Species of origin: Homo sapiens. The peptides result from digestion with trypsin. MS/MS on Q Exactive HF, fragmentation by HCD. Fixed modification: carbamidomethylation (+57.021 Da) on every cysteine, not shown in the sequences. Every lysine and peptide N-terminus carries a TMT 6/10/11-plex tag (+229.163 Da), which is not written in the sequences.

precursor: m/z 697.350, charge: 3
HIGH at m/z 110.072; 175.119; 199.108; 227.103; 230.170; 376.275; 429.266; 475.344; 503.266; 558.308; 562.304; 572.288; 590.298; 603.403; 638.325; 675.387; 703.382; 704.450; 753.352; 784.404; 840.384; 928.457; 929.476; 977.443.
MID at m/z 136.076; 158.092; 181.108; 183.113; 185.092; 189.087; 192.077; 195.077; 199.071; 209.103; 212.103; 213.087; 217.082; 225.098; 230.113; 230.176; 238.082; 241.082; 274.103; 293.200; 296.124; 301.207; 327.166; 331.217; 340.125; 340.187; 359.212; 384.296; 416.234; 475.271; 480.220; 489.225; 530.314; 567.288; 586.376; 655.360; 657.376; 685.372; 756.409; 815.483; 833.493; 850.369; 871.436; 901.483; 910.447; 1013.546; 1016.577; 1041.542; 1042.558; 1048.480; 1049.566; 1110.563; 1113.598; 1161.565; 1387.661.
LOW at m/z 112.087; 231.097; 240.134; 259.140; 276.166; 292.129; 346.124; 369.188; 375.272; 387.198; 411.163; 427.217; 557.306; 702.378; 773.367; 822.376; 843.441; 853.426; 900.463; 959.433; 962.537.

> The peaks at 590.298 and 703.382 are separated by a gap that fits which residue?
Gap 113.084: leucine or isoleucine (L/I), residue mass 113.084.

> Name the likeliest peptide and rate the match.
EGSSIPELAHSDAYQTR (0.99)

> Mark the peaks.
175.119 [y1 +R]; 276.166 [y2 +T]; 567.288 [y4 +YQ]; 638.325 [y5 +A]; 753.352 [y6 +D]; 840.384 [y7 +S]; 977.443 [y8 +H]; 489.225 [y8²⁺]; 1048.480 [y9 +A]; 1161.565 [y10 +L]; 1387.661 [y12 +PE]; 359.212 [b1 +E]; 416.234 [b2 +G]; 503.266 [b3 +S]; 590.298 [b4 +S]; 703.382 [b5 +I]; 929.476 [b7 +PE]; 1042.558 [b8 +L]; 1113.598 [b9 +A]; 158.092 [y1-NH3]; 259.140 [y2-NH3]; 387.198 [y3-NH3]; 822.376 [y7-H2O]; 959.433 [y8-H2O]; 480.220 [y8-H2O²⁺]; 572.288 [b4-H2O]; 685.372 [b5-H2O]; 331.217 [a1]; 475.271 [a3]; 562.304 [a4]; 675.387 [a5]; 901.483 [a7]; 181.108 [internal-AH-CO]; 199.108 [internal-PE-CO]; 209.103 [internal-AH]; 212.103 [internal-QT-H2O]; 225.098 [internal-HS]; 227.103 [internal-PE]; 230.113 [internal-QT]; 274.103 [internal-SDA]; 292.129 [internal-YQ]; 340.125 [internal-HSD]; 340.187 [internal-IPE]; 411.163 [internal-AHSD]; 427.217 [internal-SIPE]; 110.072 [imm. H]; 112.087 [imm. R-NH3]; 136.076 [imm. Y]; 230.170 [cleaved tag]
Probably mixed in: AQEPESGLSEETQVK, charge 3, m/z 697.37; its peaks: 376.275 [y1]; 429.266 [b2]; 475.344 [y2]; 558.308 [b3]; 603.403 [y3]; 655.360 [b4]; 704.450 [y4]; 784.404 [b5]; 833.493 [y5]; 871.436 [b6]; 928.457 [b7]; 962.537 [y6]; 1041.542 [b8]; 1049.566 [y7]